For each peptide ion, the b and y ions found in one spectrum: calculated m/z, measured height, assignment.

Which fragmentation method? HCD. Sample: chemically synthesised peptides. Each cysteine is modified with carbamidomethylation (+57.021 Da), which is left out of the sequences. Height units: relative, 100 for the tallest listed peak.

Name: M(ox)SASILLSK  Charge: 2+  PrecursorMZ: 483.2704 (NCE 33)
147.113 33 y1
234.145 100 y2
235.075 54 b2
306.112 20 b3
347.229 67 y3
393.144 6 b4
460.313 82 y4
506.228 3 b5
573.397 31 y5
619.312 3 b6
660.429 75 y6
731.466 56 y7
818.498 45 y8

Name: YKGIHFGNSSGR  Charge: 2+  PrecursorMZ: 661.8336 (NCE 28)
175.119 5 y1
232.140 2 y2
292.166 26 b2
319.172 2 y3
349.187 9 b3
406.204 3 y4
431.202 29 y8++
462.271 19 b4
487.744 5 y9++
516.255 79 y10++
520.247 3 y5
577.269 43 y6
580.302 34 y11++
599.330 33 b5
724.337 62 y7
746.398 19 b6
803.420 3 b7
861.396 100 y8
917.463 2 b8
974.480 9 y9
1031.502 64 y10

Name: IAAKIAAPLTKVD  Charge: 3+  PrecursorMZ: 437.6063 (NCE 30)
134.045 5 y1
185.128 27 b2
233.113 7 y2
256.166 9 b3
284.694 3 b6++
320.213 3 b7++
336.700 100 y6++
361.208 22 y3
368.739 3 b8++
372.219 2 y7++
384.261 35 b4
462.256 48 y4
497.345 8 b5
528.327 7 y10++
563.845 4 y11++
568.382 17 b6
575.340 28 y5
599.364 10 y12++
639.419 39 b7
672.393 48 y6
736.472 3 b8
743.430 9 y7
814.467 13 y8
927.551 9 y9

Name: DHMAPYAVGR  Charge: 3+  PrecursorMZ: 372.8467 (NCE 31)
166.108 3 y3++
175.119 36 y1
232.140 53 y2
253.093 50 b2
331.209 72 y3
367.203 5 y7++
384.134 71 b3
402.246 100 y4
455.171 96 b4
552.224 17 b5
565.309 19 y5
715.287 6 b6
786.324 2 b7

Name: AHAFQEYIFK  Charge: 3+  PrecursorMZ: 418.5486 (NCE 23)
147.113 27 y1
204.136 7 y3++
209.103 19 b2
214.108 1 b4++
278.137 20 b5++
280.140 39 b3
285.668 22 y4++
294.181 92 y2
342.659 9 b6++
407.265 92 y3
424.190 2 b7++
427.209 52 b4
555.267 43 b5
570.329 100 y4
684.310 52 b6
699.371 53 y5
847.373 10 b7
960.457 2 b8

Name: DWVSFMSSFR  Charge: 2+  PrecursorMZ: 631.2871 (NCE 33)
175.119 6 y1
302.114 81 b2
322.187 2 y2
401.182 6 b3
409.219 3 y3
488.214 3 b4
496.251 12 y4
627.292 23 y5
774.360 23 y6
861.392 100 y7
960.461 56 y8

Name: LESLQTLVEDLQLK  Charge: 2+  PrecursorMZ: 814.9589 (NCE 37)
147.113 13 y1
243.134 100 b2
260.197 26 y2
330.166 72 b3
388.255 26 y3
443.250 9 b4
501.340 44 y4
571.309 8 b5
616.366 28 y5
672.356 5 b6
745.409 46 y6
785.440 1 b7
844.477 47 y7
957.562 28 y8
1058.609 38 y9
1186.668 13 y10
1299.752 3 y11
1386.784 6 y12

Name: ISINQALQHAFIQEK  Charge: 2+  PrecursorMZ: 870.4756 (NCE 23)
147.113 17 y1
276.155 34 y2
404.214 62 y3
517.298 41 y4
556.309 17 b5
627.346 26 b6
664.366 24 y5
713.875 74 y12++
735.404 34 y6
770.418 100 y13++
797.423 72 b14++
813.934 44 y14++
868.489 16 b8
872.462 72 y7
1000.521 38 y8
1005.548 16 b9
1076.585 24 b10
1113.605 40 y9
1184.642 61 y10
1223.653 49 b11
1336.737 67 b12
1426.744 17 y12
1464.796 22 b13

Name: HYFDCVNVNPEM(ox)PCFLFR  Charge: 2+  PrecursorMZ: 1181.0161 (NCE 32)
175.119 14 y1
301.130 100 b2
322.187 4 y2
435.271 5 y3
448.198 16 b3
563.225 31 b4
582.340 4 y4
723.255 17 b5
822.324 21 b6
839.423 44 y6
936.367 20 b7
986.459 7 y7
1035.435 24 b8
1149.478 68 b9
1212.554 37 y9
1326.597 19 y10
1539.708 17 y12

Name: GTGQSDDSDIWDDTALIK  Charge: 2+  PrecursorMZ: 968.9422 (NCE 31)
147.113 41 y1
159.076 39 b2
216.098 6 b3
260.197 40 y2
344.156 16 b4
373.281 28 y3
431.188 8 b5
444.318 26 y4
545.366 37 y5
546.215 9 b6
660.393 29 y6
661.242 5 b7
748.274 3 b8
775.420 50 y7
863.301 7 b9
961.499 100 y8
976.385 7 b10
1074.583 32 y9
1162.465 3 b11
1189.610 24 y10
1276.642 29 y11
1391.669 26 y12
1506.696 21 y13
1593.728 36 y14
1778.808 3 y16